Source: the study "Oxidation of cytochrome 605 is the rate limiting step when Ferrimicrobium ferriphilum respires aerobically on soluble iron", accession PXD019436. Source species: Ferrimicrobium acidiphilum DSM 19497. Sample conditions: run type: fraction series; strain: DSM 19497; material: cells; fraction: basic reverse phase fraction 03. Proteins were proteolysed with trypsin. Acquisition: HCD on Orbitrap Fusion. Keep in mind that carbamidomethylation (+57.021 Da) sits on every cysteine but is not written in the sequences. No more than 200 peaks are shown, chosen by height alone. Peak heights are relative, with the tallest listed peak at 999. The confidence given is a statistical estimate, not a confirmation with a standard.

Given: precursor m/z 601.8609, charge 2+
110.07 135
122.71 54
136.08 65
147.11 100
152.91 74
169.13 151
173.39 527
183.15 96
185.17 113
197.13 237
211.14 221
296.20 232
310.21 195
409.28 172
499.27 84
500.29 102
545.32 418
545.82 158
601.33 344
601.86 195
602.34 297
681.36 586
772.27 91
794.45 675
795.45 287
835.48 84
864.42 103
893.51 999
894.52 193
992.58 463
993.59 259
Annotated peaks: 136.08 (Imm-Y); 147.11 (y1); 169.13 (internal-PV-CO); 183.15 (a2); 197.13 (internal-PV); 211.14 (b2); 296.20 (internal-PVV); 310.21 (b3); 409.28 (b4); 545.32 (y11 2+); 545.82 (y11 2+ isotope); 601.86 (precursor 2+); 681.36 (y7); 794.45 (y8); 795.45 (y8 isotope); 893.51 (y9); 894.52 (y9 isotope); 992.58 (y10); 993.59 (y10 isotope)
Proposed sequence: LPVVIGGLYGSK, 0.99
Formula: C57H95N13O15
Monoisotopic mass: 1201.7071 Da
Backbone bonds with an ion: 6 of 11
Protein: Phage-like baseplate assembly protein (FEAC_27600, A0A0D8FQF9)
Residues: 428-439
Taxon: Ferrimicrobium acidiphilum
Observed mass: 1201.707 Da
Residues whose order the peaks leave open: G6-S11